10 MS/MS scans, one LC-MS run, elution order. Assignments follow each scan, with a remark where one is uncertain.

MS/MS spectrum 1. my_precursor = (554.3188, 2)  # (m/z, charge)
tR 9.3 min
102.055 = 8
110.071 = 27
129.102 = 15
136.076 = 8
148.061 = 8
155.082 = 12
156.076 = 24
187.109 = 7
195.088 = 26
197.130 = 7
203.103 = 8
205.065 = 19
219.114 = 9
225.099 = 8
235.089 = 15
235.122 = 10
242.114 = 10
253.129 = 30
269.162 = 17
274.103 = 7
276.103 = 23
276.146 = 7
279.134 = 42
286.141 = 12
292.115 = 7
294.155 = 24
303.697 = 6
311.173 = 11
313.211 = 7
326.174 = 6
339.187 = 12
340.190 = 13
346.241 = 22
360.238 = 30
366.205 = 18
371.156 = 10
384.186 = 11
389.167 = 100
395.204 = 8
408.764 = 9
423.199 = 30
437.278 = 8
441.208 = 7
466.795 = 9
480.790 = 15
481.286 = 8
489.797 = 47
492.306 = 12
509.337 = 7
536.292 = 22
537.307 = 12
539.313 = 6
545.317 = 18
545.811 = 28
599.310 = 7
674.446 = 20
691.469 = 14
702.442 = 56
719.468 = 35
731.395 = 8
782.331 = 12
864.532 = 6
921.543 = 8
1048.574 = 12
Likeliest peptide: RRPVPIPGSE
Probability: 0.99
Peak labels:
E immonium	102.055
y1	148.061
y2	235.089
internal PGS	242.114
y3-18	274.103
y3	292.115
b5^2+	303.697
b2	313.211
b6^2+	360.238
y4-18	371.156
y4	389.167
b7^2+	408.764
b8^2+	437.278
b9^2+	480.790
b4-17	492.306
b4	509.337
precursor-18^2+	545.317
precursor-17^2+	545.811
y6	599.310
a6	691.469
b6-17	702.442
b6	719.468

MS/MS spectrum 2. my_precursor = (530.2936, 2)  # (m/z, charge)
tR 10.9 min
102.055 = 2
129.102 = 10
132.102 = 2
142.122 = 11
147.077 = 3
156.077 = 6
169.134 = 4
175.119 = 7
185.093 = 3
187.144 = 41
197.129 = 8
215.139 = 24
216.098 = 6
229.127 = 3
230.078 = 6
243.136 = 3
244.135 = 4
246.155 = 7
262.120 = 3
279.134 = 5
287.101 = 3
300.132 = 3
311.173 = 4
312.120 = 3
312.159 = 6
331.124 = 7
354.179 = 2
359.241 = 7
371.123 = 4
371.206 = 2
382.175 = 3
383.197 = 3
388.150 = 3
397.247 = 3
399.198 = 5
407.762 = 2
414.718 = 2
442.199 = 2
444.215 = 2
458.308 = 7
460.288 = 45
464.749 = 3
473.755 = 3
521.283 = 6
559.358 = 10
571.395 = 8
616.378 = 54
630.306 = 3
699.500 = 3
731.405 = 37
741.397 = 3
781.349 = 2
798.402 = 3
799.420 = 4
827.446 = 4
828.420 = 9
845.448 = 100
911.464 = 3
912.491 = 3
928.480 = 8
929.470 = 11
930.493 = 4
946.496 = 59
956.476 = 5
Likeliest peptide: ITNDGVTIAR
Probability: 0.99
Peak labels:
y1	175.119
a2	187.144
b2-18	197.129
b2	215.139
internal TN	216.098
y2-17	229.127
internal ND	230.078
y2	246.155
internal NDG	287.101
b3-18	311.173
b3-17	312.159
internal TND	331.124
y3	359.241
y8-17^2+	414.718
y4	460.288
y9-18^2+	464.749
y9^2+	473.755
precursor-18^2+	521.283
y5	559.358
y6	616.378
y7	731.405
y8-17	828.420
y8	845.448
y9-18	928.480
y9-17	929.470
y9	946.496

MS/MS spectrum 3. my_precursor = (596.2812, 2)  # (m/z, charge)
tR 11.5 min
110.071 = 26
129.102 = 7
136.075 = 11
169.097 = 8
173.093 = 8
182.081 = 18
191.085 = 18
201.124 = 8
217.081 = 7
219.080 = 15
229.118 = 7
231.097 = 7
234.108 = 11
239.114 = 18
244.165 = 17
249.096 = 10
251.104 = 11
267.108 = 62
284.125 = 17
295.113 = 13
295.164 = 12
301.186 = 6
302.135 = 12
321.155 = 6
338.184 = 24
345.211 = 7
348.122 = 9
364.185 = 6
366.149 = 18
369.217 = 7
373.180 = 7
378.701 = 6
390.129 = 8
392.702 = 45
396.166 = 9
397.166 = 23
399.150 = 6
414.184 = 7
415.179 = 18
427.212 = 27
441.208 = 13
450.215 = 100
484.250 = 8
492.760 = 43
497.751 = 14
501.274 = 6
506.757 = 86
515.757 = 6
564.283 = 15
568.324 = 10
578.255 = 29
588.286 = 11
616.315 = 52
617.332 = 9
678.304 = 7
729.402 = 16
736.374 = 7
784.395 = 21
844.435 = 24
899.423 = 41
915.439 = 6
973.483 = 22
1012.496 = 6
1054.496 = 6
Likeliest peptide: M[+15.9949]AEDLGVDTPK
Probability: 0.60
Lower-ranked matches: something unlisted, probability 0.40
Peak labels:
y1-18	129.102
a2	191.085
b2	219.080
y2	244.165
b3-64	284.125
y3	345.211
b3	348.122
b4-64	399.150
precursor-64^2+	564.283
y7	729.402
y8	844.435
y9	973.483

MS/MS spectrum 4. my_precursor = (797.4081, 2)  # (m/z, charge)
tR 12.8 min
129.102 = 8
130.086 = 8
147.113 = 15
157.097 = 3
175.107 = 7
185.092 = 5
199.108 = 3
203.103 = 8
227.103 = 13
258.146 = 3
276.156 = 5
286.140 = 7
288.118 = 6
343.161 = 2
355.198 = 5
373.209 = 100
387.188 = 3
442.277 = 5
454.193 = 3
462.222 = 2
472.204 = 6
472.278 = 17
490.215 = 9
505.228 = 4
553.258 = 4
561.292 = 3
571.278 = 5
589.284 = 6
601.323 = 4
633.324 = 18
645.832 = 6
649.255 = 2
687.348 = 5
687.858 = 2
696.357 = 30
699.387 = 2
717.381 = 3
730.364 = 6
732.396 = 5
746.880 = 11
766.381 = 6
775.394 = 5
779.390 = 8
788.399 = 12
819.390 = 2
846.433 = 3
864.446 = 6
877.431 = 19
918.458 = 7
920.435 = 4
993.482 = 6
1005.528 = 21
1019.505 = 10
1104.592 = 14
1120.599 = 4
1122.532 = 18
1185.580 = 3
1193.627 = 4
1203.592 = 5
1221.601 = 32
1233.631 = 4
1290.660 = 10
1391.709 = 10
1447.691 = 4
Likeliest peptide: TTTGEVKFEEVPEK
Probability: 0.99
Peak labels:
y1-18	129.102
y1-17	130.086
y1	147.113
a2	175.107
b2-18	185.092
internal PE-28	199.108
b2	203.103
internal PE	227.103
y2-18	258.146
y2	276.156
b3-18	286.140
internal TGE	288.118
b4-18	343.161
y3-18	355.198
y3	373.209
internal TGEV	387.188
a5	462.222
b5-18	472.204
y4	472.278
b5	490.215
internal FEEV	505.228
b10-17^2+	553.258
a6	561.292
b6-18	571.278
b6	589.284
y5	601.323
y11^2+	645.832
y12-18^2+	687.348
y12^2+	696.357
b7	717.381
y6	730.364
y13^2+	746.880
precursor-18^2+	788.399
b8-18	846.433
b8	864.446
y7	877.431
b9	993.482
y8	1005.528
y9	1104.592
b10	1122.532
b11-18	1203.592
b11	1221.601
y10	1233.631
y11	1290.660
y12	1391.709
b13	1447.691

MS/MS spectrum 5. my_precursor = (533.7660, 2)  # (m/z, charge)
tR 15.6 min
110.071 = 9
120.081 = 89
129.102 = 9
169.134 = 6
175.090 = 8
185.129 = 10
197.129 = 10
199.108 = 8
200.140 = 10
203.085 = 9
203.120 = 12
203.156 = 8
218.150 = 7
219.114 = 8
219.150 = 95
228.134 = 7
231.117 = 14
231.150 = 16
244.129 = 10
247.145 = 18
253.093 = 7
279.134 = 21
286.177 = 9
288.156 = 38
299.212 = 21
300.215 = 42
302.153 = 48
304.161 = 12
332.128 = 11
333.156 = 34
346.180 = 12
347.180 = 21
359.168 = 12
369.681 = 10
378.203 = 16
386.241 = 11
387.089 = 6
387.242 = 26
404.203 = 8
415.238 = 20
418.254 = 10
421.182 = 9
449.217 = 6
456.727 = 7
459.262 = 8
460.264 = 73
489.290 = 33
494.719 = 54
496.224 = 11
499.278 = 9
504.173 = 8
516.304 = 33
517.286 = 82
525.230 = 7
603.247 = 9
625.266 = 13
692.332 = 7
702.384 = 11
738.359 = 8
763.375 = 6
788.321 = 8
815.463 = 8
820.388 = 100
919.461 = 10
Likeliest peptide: FVGAEDMVAK
Probability: 0.99
Peak labels:
F immonium	120.081
y1-18	129.102
y2-18	200.140
y2	218.150
a2	219.150
internal VGA	228.134
b2	247.145
internal MVA	302.153
b3	304.161
y6	692.332
y7	763.375
y8	820.388
y9	919.461

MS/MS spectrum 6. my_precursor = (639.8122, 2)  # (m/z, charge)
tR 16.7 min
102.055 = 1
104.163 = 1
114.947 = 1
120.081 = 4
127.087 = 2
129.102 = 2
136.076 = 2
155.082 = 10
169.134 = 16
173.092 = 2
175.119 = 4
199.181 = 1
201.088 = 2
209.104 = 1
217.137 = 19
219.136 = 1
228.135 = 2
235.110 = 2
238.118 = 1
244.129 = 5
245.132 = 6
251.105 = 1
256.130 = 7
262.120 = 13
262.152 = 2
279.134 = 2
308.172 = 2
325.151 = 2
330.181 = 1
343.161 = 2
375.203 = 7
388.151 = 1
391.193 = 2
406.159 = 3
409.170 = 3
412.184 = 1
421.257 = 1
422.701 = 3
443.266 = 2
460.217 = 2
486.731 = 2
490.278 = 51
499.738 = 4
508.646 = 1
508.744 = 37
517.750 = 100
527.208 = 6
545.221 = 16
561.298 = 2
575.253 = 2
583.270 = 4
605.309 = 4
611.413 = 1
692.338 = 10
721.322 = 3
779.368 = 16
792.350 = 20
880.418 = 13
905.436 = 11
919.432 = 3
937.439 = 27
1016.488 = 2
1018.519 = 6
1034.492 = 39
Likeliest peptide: LMPGTSSDPAFR
Probability: 0.99
Peak labels:
F immonium	120.081
internal PG-28	127.087
internal PG	155.082
y1	175.119
a2	217.137
internal PGT-18	238.118
b2	245.132
internal PGT	256.130
internal PGTS	343.161
y9-18^2+	460.217
y4	490.278
y10-18^2+	508.744
y10^2+	517.750
internal PGTSSD	545.221
y11^2+	583.270
y5	605.309
y6	692.338
y7	779.368
y8	880.418
y9-18	919.432
y9	937.439
y10-18	1016.488
y10	1034.492

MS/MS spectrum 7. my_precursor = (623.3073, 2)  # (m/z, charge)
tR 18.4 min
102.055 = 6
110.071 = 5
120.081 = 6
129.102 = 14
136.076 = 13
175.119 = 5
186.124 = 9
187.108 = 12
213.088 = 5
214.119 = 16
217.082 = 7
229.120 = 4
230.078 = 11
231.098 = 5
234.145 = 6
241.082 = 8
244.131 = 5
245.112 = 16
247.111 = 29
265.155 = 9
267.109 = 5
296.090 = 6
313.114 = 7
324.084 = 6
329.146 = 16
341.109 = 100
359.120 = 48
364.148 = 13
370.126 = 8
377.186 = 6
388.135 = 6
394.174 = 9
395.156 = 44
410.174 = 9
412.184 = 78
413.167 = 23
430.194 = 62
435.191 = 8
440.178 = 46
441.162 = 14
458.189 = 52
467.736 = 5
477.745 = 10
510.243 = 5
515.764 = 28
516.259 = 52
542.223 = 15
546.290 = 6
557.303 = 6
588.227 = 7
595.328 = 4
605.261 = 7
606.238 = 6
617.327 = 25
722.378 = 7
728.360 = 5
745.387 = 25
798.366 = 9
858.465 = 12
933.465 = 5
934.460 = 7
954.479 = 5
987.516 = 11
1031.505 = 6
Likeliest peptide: EEEIQAEIER
Probability: 0.90
Peak labels:
a1	102.055
y1	175.119
a2	231.098
b2-18	241.082
b3-18	370.126
b3	388.135
y4	546.290
y5	617.327
y6-17	728.360
y6	745.387
y7	858.465
y8	987.516

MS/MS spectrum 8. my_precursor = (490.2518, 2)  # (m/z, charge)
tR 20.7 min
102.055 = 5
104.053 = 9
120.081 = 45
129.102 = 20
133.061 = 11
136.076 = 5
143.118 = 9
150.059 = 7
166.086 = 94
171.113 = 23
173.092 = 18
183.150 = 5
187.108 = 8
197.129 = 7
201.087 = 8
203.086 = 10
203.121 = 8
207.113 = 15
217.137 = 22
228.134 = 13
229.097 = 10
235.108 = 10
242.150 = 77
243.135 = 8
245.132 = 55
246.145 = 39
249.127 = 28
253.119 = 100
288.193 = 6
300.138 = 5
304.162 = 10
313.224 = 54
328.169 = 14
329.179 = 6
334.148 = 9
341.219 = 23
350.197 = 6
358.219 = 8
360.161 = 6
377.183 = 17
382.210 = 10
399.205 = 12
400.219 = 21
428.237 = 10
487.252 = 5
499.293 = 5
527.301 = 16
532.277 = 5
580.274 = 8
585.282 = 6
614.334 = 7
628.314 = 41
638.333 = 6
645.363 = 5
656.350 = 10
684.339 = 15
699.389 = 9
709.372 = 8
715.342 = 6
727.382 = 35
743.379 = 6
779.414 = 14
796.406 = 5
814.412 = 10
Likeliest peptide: AEKAPMVSF
Probability: 0.99
Peak labels:
E immonium	102.055
M immonium	104.053
F immonium	120.081
y1	166.086
a2	173.092
b2	201.087
y2-18	235.108
y2	253.119
internal APM	300.138
internal PMV	328.169
b3	329.179
b4-18	382.210
internal APMV	399.205
b4	400.219
b6	628.314
a7	699.389
b7-18	709.372
b7	727.382
y7	779.414
b8-18	796.406
b8	814.412

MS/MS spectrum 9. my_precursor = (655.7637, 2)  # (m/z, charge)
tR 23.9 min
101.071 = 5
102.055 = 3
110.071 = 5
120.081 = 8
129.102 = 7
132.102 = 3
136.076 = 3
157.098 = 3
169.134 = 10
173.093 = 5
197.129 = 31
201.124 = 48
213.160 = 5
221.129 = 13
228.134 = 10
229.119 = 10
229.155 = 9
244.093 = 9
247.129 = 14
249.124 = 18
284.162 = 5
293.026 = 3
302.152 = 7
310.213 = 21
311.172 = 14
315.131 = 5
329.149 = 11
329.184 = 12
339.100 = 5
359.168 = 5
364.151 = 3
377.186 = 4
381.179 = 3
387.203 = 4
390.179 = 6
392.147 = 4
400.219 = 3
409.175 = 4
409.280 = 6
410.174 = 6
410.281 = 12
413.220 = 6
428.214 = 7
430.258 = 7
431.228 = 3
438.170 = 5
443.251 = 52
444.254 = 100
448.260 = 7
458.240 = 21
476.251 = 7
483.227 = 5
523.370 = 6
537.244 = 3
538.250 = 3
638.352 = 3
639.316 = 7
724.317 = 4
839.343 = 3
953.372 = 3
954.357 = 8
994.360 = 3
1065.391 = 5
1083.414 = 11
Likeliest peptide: DIEDDGEFHYA
Probability: 0.55
Lower-ranked matches: something unlisted, probability 0.45
Peak labels:
E immonium	102.055
H immonium	110.071
F immonium	120.081
Y immonium	136.076
a2	201.124
b2	229.119
y3	390.179
y4	537.244
y8	953.372

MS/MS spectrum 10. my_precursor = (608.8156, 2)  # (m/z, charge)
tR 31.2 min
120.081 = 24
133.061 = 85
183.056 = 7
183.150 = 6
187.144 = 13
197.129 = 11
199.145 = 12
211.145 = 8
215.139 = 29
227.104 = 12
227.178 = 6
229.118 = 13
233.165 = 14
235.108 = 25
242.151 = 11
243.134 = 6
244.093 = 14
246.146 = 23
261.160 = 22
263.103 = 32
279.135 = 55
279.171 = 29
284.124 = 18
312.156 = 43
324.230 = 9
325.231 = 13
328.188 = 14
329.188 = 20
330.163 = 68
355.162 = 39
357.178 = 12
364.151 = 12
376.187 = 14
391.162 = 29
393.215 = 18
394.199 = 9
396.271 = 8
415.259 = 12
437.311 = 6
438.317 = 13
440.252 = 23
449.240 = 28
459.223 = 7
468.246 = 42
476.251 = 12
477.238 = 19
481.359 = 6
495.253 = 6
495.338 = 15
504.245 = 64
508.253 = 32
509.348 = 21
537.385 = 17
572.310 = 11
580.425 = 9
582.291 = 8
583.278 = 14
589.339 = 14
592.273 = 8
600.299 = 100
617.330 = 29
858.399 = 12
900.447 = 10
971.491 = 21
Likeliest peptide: IFDQIPEGALN
Probability: 0.99
Peak labels:
F immonium	120.081
y1	133.061
y2-17	229.118
a2	233.165
internal GAL	242.151
y2	246.146
b2	261.160
internal PEG	284.124
internal PEGA	355.162
y4-17	357.178
b3	376.187
internal FDQ	391.162
internal QIPE	468.246
a4	476.251
b4	504.245
y6-18	582.291
y6-17	583.278
a5	589.339
y6	600.299
b5	617.330
b8	900.447
b9	971.491

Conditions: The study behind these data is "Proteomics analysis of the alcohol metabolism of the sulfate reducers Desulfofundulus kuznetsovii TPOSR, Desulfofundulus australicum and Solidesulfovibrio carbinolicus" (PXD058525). Recorded for this sample: organism: Desulfofundulus kuznetsovii; strain: TPOSR; material: cells; genotype: wild type; treatment: electron donor: butanol; dose: 5 mM; medium: sulfate basal medium with cobalt and vitamin B12; time: mid-exponential phase; setting: 55 °C. Peptides were produced with trypsin as the protease. Fragmentation by HCD; spectra measured on Orbitrap Exploris 480.